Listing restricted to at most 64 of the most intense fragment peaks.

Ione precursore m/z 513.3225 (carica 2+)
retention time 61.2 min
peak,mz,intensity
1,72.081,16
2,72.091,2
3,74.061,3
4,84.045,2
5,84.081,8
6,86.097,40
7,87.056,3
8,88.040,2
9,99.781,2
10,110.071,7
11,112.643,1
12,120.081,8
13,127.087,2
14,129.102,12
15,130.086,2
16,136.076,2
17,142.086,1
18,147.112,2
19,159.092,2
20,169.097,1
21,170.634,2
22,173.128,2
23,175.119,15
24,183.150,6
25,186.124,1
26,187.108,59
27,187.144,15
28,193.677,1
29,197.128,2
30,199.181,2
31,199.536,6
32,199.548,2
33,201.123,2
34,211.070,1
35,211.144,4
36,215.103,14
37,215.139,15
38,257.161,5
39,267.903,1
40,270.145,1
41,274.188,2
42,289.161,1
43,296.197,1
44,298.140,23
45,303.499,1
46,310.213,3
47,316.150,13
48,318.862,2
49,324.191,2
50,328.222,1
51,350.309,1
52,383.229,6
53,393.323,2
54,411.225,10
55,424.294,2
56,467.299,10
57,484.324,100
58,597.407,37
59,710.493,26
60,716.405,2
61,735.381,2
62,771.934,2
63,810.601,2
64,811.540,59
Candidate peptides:
1) DVTLIPIVR (firm, 99%)
Mods: none; Formula: C47H84N12O13; Monoisotopic mass: 1024.6281 Da; Precursor error: +2.3 ppm; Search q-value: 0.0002; Observed mass: 1024.630 Da
Labelled peaks: 72.08 is Imm-V, 74.06 is Imm-T, 86.10 is Imm-L/I, 88.04 is a1, 173.13 is VT-CO internal, 175.12 is y1, 183.15 is IP-CO internal, 187.11 is a2, 187.14 is TL-CO internal, 197.13 is TL-H2O internal, 201.12 is VT internal, 211.14 is IP internal, 215.10 is b2, 215.14 is TL internal, 257.16 is y2-NH3, 274.19 is y2, 298.14 is b3-H2O, 310.21 is PIV internal, 316.15 is b3, 328.22 is TLI internal, 411.23 is b4-H2O, 467.30 is y4-NH3, 484.32 is y4, 597.41 is y5, 710.49 is y6, 811.54 is y7

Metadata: The sample was taken from Schistosoma mansoni. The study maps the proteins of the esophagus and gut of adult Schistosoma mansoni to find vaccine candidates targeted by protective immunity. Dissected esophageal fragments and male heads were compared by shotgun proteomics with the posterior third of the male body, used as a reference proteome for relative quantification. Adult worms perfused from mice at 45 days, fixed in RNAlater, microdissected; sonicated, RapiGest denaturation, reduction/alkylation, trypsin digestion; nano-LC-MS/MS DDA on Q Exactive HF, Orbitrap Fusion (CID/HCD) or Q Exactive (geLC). Experimental condition: material: esophageal fragment; time: adult, 45 days after mouse infection. The proteins underwent trypsin digestion.